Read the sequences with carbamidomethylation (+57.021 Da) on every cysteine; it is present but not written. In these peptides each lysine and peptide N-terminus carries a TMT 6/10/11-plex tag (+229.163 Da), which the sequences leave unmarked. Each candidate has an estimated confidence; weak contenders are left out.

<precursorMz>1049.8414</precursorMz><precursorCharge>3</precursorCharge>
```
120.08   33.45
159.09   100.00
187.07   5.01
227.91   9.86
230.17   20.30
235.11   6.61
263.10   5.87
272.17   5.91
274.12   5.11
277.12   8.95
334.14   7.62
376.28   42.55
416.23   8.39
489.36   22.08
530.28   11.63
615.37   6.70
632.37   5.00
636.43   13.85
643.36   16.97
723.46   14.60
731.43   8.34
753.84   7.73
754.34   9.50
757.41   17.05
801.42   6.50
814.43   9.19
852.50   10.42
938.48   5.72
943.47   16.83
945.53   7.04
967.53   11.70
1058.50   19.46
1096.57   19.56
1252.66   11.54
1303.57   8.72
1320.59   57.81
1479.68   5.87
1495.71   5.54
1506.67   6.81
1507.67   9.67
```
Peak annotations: y1 +K (376.28); y2 +L (489.36); y3 +F (636.43); y4 +S (723.46); y5 +E (852.50); y6 +D (967.53); y7 +E (1096.57); y9 +GV (1252.66); b2 +AD (416.23); b3 +N (530.28); b4 +L (643.36); b5 +N (757.41); b6 +G (814.43); b7 +E (943.47); b8 +D (1058.50); b10 +FD (1320.59); b11 +W (1506.67); b10-NH3 (1303.57); a4 (615.37); int(GE) (187.07); int(SF) (235.11); int(DF) (263.10); int(FE) (277.12); int(FEG) (334.14); immonium F (120.08); immonium W (159.09); whole tag (230.17); b11+i (1507.67)
Top hit: ADNLNGEDFDWLFEGVEDESFLK
Est. probability: 0.99
Could also be: -
Modified residues: only the fixed ones
Error: -3.3 ppm
Backbone bonds with an ion: 17 of 22
From protein: HAUS augmin-like complex subunit 3 (HAUS3, Q68CZ6)
Location: 19-41

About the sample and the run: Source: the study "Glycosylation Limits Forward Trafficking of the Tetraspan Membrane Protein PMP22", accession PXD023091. The sample was obtained from Homo sapiens. Sample conditions: strain: HEK293; material: cell lysate; treatment: anti-myc co-immunoprecipitation (PMP22 bait); extract: anti-myc immunoprecipitate; method: TMT 6-plex, MudPIT LC-MS/MS. Proteins were proteolysed with trypsin. Dissociation method: HCD.